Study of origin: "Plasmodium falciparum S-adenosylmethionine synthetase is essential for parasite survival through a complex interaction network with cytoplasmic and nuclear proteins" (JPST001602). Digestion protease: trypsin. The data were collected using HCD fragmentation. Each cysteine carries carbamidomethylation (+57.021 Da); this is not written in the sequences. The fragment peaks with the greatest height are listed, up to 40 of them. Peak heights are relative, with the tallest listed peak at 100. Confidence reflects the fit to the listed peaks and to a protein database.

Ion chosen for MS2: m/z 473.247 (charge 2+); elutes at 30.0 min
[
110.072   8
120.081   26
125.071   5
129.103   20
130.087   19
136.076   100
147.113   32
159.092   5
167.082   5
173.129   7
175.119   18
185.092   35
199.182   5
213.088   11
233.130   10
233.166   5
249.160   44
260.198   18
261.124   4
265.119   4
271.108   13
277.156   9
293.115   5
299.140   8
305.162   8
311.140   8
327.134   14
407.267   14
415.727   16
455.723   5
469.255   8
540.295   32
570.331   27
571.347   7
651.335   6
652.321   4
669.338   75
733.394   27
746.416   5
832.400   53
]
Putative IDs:
#1 IYEAFFR (0.98)
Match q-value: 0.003; Measured neutral mass: 944.479 Da
Identified fragments: imm. F 120.081, imm. Y 136.076, y1 175.119, a2 249.160, YE-CO internal 265.119, b2 277.156, YE internal 293.115, y2-NH3 305.162, y3 469.255, y4 540.295, y5 669.338, y6 832.400